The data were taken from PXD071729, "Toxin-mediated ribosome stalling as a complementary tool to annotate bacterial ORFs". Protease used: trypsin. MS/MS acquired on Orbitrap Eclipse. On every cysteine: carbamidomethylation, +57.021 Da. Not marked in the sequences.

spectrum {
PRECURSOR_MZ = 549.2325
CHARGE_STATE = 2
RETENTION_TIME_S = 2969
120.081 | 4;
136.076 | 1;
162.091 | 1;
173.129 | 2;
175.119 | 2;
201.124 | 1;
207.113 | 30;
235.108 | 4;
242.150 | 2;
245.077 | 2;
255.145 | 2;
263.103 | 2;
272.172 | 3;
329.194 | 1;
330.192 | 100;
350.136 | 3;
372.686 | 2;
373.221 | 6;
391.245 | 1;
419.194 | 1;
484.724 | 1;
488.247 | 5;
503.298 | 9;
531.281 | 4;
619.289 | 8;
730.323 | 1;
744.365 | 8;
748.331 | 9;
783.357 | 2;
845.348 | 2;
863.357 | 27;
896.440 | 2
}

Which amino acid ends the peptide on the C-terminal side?
Arginine, R.

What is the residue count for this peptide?
Length: 9 residues.

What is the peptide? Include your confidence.
SFDEMDTPR
Confidence in the match: 99%

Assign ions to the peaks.
175.119 y1 +R, 272.172 y2 +P, 373.221 y3 +T, 488.247 y4 +D, 619.289 y5 +M, 748.331 y6 +E, 863.357 y7 +D, 235.108 b2 +SF, 350.136 b3 +D, 255.145 y2-NH3, 730.323 y6-H2O, 845.348 y7-H2O, 207.113 a2, 245.077 int(DE), 263.103 int(FD), 120.081 Imm-F

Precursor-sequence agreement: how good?
Error +0.8 ppm vs. calculated m/z 549.2320.

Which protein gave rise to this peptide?
Cyclopropane mycolic acid synthase MmaA2 (mmaA2, Q79FX6), residues 106 to 114.

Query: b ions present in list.
b2 and b3.

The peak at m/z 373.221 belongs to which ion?
m/z 373.221 represents y3, namely the last 3 residues (TPR), charge 1+.